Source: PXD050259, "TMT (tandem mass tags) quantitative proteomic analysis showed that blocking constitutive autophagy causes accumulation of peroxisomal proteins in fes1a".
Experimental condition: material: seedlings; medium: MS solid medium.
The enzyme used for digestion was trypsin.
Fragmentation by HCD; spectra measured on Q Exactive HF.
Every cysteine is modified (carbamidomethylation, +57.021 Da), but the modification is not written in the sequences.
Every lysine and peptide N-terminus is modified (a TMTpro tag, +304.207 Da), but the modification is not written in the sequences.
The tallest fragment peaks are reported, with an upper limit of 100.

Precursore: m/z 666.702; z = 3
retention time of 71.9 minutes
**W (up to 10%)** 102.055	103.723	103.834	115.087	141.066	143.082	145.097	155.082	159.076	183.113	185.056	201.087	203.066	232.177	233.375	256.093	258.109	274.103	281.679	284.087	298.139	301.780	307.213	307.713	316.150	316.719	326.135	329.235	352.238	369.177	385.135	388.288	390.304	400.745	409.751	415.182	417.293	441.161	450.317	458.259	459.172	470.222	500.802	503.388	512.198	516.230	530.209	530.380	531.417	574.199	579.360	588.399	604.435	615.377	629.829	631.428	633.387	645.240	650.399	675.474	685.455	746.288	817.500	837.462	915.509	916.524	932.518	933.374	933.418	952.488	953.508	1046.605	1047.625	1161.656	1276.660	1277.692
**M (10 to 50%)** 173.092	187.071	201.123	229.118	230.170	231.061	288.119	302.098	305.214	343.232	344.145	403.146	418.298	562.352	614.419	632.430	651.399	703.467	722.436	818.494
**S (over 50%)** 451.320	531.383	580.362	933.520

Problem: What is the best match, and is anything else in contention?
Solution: LITADDLDDAAEK (0.99)

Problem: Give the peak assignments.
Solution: 102.055 imm E, 115.087 int(AA-CO), 143.082 int(AA), 145.097 int(TA-CO), 155.082 int(TA-H2O), 159.076 int(AD-CO), 173.092 int(TA), 187.071 int(AD), 201.087 int(AE), 201.123 int(DL-CO), 203.066 int(DD-CO), 229.118 int(DL), 231.061 int(DD), 258.109 int(DAA), 281.679 y2-H2O²⁺, 288.119 int(TAD), 302.098 int(ADD), 305.214 cleaved tag, 344.145 int(DDL), 390.304 a1, 403.146 int(TADD), 415.182 int(ADDL), 418.298 b1, 451.320 y1, 459.172 int(DDLD), 503.388 a2, 531.383 b2, 562.352 y2-H2O, 580.362 y2, 604.435 a3, 614.419 b3-H2O, 632.430 b3, 633.387 y3-H2O, 651.399 y3, 675.474 a4, 685.455 b4-H2O, 703.467 b4, 722.436 y4, 818.494 b5, 837.462 y5, 915.509 b6-H2O, 933.520 b6, 952.488 y6, 1046.605 b7, 1276.660 b9